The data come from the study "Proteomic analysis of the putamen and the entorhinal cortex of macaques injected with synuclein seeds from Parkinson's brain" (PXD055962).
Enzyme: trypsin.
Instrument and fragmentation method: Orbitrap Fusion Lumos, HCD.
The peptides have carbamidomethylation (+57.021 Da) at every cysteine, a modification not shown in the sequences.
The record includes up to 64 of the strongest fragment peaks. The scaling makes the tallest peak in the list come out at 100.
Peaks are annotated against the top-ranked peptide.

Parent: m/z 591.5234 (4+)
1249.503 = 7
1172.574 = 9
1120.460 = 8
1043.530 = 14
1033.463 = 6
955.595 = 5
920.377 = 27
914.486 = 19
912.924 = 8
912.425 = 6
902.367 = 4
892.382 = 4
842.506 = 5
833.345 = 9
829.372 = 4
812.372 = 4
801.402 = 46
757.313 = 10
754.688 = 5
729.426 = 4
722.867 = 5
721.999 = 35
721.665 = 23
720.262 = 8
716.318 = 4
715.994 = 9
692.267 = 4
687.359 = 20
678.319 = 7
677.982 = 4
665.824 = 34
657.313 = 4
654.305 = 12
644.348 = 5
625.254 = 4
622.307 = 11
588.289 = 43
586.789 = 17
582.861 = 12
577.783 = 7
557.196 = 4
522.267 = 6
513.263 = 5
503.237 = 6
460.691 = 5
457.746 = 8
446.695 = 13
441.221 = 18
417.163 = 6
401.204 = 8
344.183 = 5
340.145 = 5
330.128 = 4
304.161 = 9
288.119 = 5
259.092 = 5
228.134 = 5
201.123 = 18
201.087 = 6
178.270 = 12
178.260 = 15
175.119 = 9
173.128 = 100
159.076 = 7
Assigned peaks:
175.119: y1
304.161: y2
441.221: y3
588.289: y4
687.359: y5
344.183: y5 2+
801.402: y6
401.204: y6 2+
914.486: y7
457.746: y7 2+
1043.530: y8
522.267: y8 2+
1172.574: y9
586.789: y9 2+
622.307: y10 2+
665.824: y11 2+
912.425: y15 2+
654.305: y16 3+
677.982: y17 3+
721.665: y18 3+
754.688: y19 3+
201.123: b2
757.313: b7
920.377: b8
460.691: b8 2+
1033.463: b9
513.263: y8-H2O 2+
577.783: y9-H2O 2+
657.313: y11-NH3 2+
902.367: b8-H2O
173.128: a2
892.382: a8
159.076: internal SA
201.087: internal AE
228.134: internal LN
259.092: internal EE
288.119: internal SAE
330.128: internal AEE
340.145: internal MAH
417.163: internal SAEE
678.319: y17 3+ isotope
721.999: y18 3+ isotope
912.924: y15 2+ isotope
Candidate sequences:
  TVMAHGCYLSAEELNVFHER (prob. 90%)
Formula: C102H155N29O32S2
Theoretical neutral mass: 2362.0834 Da
Share of listed intensity explained: 81%
Backbone bonds with an ion: 18 of 19
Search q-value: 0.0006
Protein: Guanine deaminase (GDA, A0A8I5MZX5)
Precursor neutral mass: 2362.064 Da